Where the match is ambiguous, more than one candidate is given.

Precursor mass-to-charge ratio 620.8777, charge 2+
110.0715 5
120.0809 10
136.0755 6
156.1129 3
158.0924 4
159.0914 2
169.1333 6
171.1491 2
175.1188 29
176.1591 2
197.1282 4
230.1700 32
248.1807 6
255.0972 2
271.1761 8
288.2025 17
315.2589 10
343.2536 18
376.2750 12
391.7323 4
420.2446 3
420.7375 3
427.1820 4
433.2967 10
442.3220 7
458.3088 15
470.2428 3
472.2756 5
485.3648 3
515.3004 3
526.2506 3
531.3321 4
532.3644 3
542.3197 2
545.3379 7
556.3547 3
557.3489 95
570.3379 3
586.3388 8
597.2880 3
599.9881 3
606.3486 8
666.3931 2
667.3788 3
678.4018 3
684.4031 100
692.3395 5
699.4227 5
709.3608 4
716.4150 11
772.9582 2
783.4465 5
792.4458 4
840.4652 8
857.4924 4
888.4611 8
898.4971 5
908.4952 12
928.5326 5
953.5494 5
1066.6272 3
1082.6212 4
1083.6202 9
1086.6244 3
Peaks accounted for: 175.1188 -> y1, 288.2025 -> y2, 458.3088 -> y4, 684.4031 -> y6, 898.4971 -> y8, 343.2536 -> b1, 442.3220 -> b2, 557.3489 -> b3, 783.4465 -> b5, 840.4652 -> b6, 953.5494 -> b7, 1066.6272 -> b8, 158.0924 -> y1-NH3, 271.1761 -> y2-NH3, 666.3931 -> y6-H2O, 667.3788 -> y6-NH3, 315.2589 -> a1, 230.1700 -> tag ion
Proposed peptide: (tmt)-IVDPEGILR, 0.99
Mods: a TMT 6/10/11-plex tag on the N-terminus
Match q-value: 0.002
Protein: Peroxiredoxin (DQK91_00535, A0A6P1ZPG7)
Residues: 129-137
Organism: Oceanidesulfovibrio marinus
Observed mass: 1239.741 Da
Cleavage: one end was not made by the enzyme
Stretches of unproven order: P4-E5

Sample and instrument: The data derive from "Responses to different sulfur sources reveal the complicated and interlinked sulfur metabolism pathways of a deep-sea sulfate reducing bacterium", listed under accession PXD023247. organism=Oceanidesulfovibrio marinus. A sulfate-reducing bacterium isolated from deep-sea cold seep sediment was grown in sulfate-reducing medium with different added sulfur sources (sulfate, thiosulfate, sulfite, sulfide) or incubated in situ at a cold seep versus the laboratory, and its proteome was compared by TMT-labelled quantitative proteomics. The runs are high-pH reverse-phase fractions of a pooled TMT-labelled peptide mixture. enzyme=trypsin. Run on Q Exactive Plus, fragmented with HCD.